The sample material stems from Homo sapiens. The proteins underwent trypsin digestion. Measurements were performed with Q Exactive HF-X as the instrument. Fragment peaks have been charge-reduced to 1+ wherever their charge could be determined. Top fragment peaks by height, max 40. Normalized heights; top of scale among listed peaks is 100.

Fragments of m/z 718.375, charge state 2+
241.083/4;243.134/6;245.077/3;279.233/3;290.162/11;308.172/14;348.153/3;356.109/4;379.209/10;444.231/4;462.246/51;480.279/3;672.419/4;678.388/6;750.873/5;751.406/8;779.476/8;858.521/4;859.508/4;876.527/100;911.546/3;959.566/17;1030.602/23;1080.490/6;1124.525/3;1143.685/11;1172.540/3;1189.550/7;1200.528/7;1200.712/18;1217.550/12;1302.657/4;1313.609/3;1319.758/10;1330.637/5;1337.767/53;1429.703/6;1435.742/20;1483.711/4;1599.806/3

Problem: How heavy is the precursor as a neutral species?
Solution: It comes to 1434.735 Da, via (m/z − 1.00728) × 2.

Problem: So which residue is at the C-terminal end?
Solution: Residue: arginine (R).

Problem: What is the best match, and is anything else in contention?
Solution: HGLAT[Phospho]PPLSSTLR[Label:13C(6)], 99%

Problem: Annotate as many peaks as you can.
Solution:
876.527 → y8
462.246 → b5-H3PO4
1030.602 → y10-H3PO4
1435.742 → parent
1200.712 → y12-H3PO4
959.566 → y9-H3PO4
308.172 → b3
1143.685 → y11-H3PO4
290.162 → b3-H2O
379.209 → b4
779.476 → y7
858.521 → y8-H2O
859.508 → y8-NH3
1124.525 → b11-H2O
480.279 → y9-H3PO4 2+

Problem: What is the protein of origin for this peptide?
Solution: Centrosomal protein of 135 kDa (CEP135, Q66GS9), residues 1117 to 1129.

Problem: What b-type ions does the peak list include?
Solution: b3 and b4.

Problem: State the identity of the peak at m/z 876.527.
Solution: At m/z 876.527: y8, corresponding to the last 8 residues (PPLSSTLR), charge 1+.